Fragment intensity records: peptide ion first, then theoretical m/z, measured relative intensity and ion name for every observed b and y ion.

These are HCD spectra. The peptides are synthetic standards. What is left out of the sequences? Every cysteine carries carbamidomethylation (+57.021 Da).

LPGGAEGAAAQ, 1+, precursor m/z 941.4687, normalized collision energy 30
147.08(21%) = y1
218.11(26%) = y2
396.22(35%) = b5
525.27(50%) = b6
546.25(20%) = y6
582.29(20%) = b7
653.33(73%) = b8
724.36(100%) = b9
731.33(22%) = y9
795.40(92%) = b10
828.38(82%) = y10

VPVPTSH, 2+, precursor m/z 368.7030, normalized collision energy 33
156.08(94%) = y1
197.13(45%) = b2
221.11(8%) = y4^2
243.11(39%) = y2
319.17(6%) = y6^2
344.16(13%) = y3
441.21(100%) = y4
540.28(12%) = y5
637.33(4%) = y6

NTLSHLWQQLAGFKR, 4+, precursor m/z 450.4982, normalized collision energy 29
175.12(15%) = y1
216.10(15%) = b2
225.64(2%) = y3^2
254.16(9%) = y4^2
289.67(21%) = y5^2
303.21(5%) = y2
316.52(2%) = y8^3
346.22(16%) = y6^2
378.55(4%) = y9^3
410.25(15%) = y7^2
416.24(5%) = y10^3
426.72(5%) = b7^2
450.28(27%) = y3
461.93(18%) = y11^3
474.27(22%) = y8^2
490.94(68%) = y12^3
507.30(76%) = y4
528.63(30%) = y13^3
554.78(2%) = b9^2
562.31(19%) = y14^3
567.31(31%) = y9^2
578.34(100%) = y5
623.86(17%) = y10^2
666.36(1%) = b6
691.42(25%) = y6
735.90(8%) = y12^2
819.48(10%) = y7
947.54(3%) = y8
1108.55(1%) = b9

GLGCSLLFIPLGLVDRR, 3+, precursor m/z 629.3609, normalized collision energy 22
166.11(6%) = y2^2
171.11(32%) = b2
228.13(9%) = b3
331.22(3%) = y2
388.16(13%) = b4
463.28(5%) = y8^2
475.20(6%) = b5
519.82(10%) = y9^2
588.28(9%) = b6
593.36(61%) = y10^2
649.90(71%) = y11^2
701.37(6%) = b7
706.44(32%) = y12^2
749.96(80%) = y13^2
829.97(17%) = y14^2
848.43(1%) = b8
858.48(100%) = y15^2

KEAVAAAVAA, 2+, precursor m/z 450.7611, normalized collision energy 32
161.09(43%) = y2
258.14(3%) = b2
260.16(2%) = y3
285.67(3%) = b6^2
321.18(4%) = b7^2
329.18(4%) = b3
428.25(6%) = b4
499.29(9%) = b5
570.32(30%) = b6
641.36(100%) = b7
740.43(36%) = b8
811.47(3%) = b9

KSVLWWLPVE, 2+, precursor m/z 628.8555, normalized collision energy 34
148.06(32%) = y1
247.13(14%) = y2
315.20(3%) = b3
344.18(100%) = y3
400.73(5%) = b6^2
428.29(9%) = b4
457.27(14%) = y4
505.79(3%) = b8^2
614.37(12%) = b5
800.45(19%) = b6
913.53(45%) = b7
1109.65(4%) = b9

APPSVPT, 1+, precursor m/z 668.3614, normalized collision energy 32
169.10(71%) = b2
217.12(63%) = y2
266.15(71%) = b3
316.19(9%) = y3
353.18(40%) = b4
452.25(100%) = b5
500.27(16%) = y5
549.30(3%) = b6
597.32(29%) = y6

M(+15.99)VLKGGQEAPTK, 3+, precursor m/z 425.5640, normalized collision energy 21
147.11(7%) = y1
173.11(2%) = y3^2
208.63(1%) = y4^2
247.11(10%) = b2
248.16(2%) = y2
301.67(1%) = b6^2
345.21(21%) = y3
360.20(3%) = b3
365.70(4%) = b7^2
416.25(13%) = y4
430.22(7%) = b8^2
458.25(17%) = y9^2
465.74(4%) = b9^2
514.79(100%) = y10^2
545.29(13%) = y5
564.32(25%) = y11^2
730.39(2%) = b7
787.39(7%) = y8
859.43(2%) = b8
930.47(2%) = b9

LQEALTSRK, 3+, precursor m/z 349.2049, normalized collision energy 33
147.11(6%) = y1
242.15(13%) = b2
246.15(6%) = y4^2
302.69(7%) = y5^2
303.21(3%) = y2
338.21(5%) = y6^2
371.19(9%) = b3
390.25(35%) = y3
442.23(3%) = b4
491.29(100%) = y4
604.38(30%) = y5
675.41(30%) = y6
804.46(5%) = y7

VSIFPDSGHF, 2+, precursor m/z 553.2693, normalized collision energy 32
166.09(4%) = y1
187.11(16%) = b2
300.19(7%) = b3
303.15(13%) = y2
330.14(17%) = y6^2
360.17(5%) = y3
403.68(8%) = y7^2
447.20(19%) = y4
562.23(10%) = y5
659.28(100%) = y6
806.35(42%) = y7
919.43(8%) = y8
1006.46(12%) = y9

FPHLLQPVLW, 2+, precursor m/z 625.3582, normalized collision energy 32
205.10(79%) = y1
245.13(2%) = b2
318.18(62%) = y2
368.71(12%) = b6^2
382.19(9%) = b3
417.24(37%) = b7^2
466.77(8%) = b8^2
495.27(14%) = b4
514.30(10%) = y4
523.31(2%) = b9^2
608.36(24%) = b5
736.41(100%) = b6
833.47(7%) = b7
932.54(48%) = b8
1045.62(27%) = b9